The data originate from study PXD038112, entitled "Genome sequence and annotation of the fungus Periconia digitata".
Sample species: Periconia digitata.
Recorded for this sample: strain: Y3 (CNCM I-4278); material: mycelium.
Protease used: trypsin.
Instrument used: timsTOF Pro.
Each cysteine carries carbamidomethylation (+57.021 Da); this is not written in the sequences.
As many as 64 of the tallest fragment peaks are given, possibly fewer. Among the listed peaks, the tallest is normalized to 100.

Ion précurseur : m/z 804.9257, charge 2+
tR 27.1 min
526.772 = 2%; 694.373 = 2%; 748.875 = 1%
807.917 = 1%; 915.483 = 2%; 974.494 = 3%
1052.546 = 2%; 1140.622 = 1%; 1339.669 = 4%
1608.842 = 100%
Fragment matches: 915.483 y9 | 1052.546 y10 | 526.772 y10++ | 1339.669 y13 | 694.373 b7 | 1608.842 prec
Best match: IGVVGMHGAEAALEVR (confidence 60%)
Measured neutral mass: 1607.837 Da